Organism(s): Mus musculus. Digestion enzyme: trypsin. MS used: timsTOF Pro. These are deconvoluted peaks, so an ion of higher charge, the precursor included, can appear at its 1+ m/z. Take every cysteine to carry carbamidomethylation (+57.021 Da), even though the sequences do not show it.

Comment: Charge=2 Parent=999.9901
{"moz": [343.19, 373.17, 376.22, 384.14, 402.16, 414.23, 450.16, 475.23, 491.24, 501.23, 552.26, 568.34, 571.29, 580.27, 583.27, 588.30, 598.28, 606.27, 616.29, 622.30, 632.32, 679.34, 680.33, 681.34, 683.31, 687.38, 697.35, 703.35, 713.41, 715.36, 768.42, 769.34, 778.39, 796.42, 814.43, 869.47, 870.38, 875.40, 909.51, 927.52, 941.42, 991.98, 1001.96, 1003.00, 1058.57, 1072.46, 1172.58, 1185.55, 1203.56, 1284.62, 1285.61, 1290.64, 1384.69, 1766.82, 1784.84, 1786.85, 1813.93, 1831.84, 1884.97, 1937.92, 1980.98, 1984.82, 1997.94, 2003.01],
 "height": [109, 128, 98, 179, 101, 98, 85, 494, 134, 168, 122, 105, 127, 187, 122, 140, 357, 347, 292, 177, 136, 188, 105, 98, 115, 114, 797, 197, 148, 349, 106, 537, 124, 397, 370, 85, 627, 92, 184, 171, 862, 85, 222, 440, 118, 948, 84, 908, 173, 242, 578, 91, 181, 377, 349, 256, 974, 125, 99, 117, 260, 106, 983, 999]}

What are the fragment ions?
b3 343.19
y4 376.22
int. QDGT 402.16
y5 491.24
b6-18 598.28
y6 606.27
b6 616.29
b7-18 697.35
b7 715.36
y7 769.34
b8-18 796.42
b8 814.43
y8 870.38
b9-18 909.51
b9 927.52
y9 941.42
b10 1058.57
y10 1072.46
y11 1185.55
y12 1284.62
y17-18 1766.82
y17 1784.84

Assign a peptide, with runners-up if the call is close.
- TIQDGTVVLMATYDDGATK	99%

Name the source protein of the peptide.
Protein FAM3C (Fam3c, Q91VU0), residues 138 to 156.